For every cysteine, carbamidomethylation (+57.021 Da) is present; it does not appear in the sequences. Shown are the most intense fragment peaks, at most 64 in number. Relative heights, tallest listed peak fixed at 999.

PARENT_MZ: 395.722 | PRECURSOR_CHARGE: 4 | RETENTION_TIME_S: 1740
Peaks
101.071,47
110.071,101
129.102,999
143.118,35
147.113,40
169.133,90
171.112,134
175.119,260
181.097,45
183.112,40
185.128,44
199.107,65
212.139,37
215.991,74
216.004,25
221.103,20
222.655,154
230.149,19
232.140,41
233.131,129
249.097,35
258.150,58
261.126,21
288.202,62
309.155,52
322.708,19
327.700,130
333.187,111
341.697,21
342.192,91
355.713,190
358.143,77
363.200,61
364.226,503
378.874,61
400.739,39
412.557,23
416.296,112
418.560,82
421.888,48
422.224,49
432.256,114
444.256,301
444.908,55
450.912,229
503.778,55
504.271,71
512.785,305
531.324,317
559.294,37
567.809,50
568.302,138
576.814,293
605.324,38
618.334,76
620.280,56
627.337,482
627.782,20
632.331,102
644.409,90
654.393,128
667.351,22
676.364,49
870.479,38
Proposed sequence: TKPTQHSVQELRR [almost certain]
Modifications: none
Intensity explained: 39%
Cleavages seen: 8 of 12
Measured neutral mass: 1578.859 Da
Interpreted peaks:
101.071  imm Q
110.071  imm H
175.119  y1
212.139  b2-H2O
222.655  y3^2+
230.149  b2
342.192  y8^3+
400.739  y6^2+
418.560  y10^3+
444.256  y7^2+
450.912  y11^3+
503.778  y8-H2O^2+
512.785  y8^2+
567.809  y9-H2O^2+
568.302  y9-NH3^2+
576.814  y9^2+
618.334  y10-H2O^2+
627.337  y10^2+
667.351  y11-NH3^2+
870.479  y7-NH3

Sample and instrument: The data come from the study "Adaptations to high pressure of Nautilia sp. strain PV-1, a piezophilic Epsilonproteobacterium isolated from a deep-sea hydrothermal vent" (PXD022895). The sample was sourced from Nautilia sp. PV-1. Recorded for this sample: strain: PV-1; material: cells; genome: NZ_CP026530. Proteolysis was carried out with trypsin. MS used: Q Exactive HF.